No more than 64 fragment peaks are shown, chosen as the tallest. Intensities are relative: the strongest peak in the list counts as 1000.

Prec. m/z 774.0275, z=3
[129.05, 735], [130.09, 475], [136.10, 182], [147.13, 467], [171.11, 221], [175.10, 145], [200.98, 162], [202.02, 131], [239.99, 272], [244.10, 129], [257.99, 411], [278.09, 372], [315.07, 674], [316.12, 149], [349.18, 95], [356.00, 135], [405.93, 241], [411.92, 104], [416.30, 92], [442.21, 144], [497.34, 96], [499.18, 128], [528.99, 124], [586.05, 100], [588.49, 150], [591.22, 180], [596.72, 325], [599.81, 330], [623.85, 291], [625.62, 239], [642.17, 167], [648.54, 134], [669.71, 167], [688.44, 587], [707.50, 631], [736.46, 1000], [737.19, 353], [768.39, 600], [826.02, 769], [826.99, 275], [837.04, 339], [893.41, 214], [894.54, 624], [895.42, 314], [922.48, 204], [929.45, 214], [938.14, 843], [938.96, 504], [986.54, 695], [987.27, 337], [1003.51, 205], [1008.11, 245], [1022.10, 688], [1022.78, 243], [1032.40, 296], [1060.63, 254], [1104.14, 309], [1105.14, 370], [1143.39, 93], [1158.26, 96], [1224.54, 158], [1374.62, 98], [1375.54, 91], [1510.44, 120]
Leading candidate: (ac)-ASGGMSHFQEAIREELEGAMK
Match probability: 99%
PTMs: acetylation on the N-terminus | Chemical formula: C97H154N28O34S2 | Calculated mass: 2319.0624 Da | Precursor error: -0.7 ppm | Share of listed intensity explained: 67% | Bonds covered: 15 of 20 | Neutral mass: 2319.061 Da
Ions assigned:
* 129.05 = y1-H2O
* 147.13 = y1
* 175.10 = y3++
* 200.98 = b2
* 239.99 = b3-H2O
* 257.99 = b3
* 278.09 = y2
* 315.07 = b4
* 349.18 = y3
* 405.93 = y4
* 416.30 = y11+++
* 588.49 = y10++
* 596.72 = y15+++
* 623.85 = y11++
* 625.62 = y16+++
* 642.17 = a7
* 648.54 = y6
* 688.44 = y12++ or y18+++
* 707.50 = y19+++ or b13++
* 736.46 = y20+++
* 768.39 = precursor-H2O+++
* 826.02 = y14++
* 837.04 = b15++
* 893.41 = b16++
* 894.54 = y15++
* 938.14 = y16++
* 986.54 = b18++
* 1003.51 = y17++
* 1022.10 = b19++
* 1032.40 = y18++
* 1060.63 = y19++
* 1104.14 = y20++

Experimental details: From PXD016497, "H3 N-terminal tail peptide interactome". Taxon: Xenopus laevis. Protease: trypsin. The instrument was Orbitrap Fusion, and the fragmentation method was HCD. MS2 resolution: low (0.5 m/z tolerance).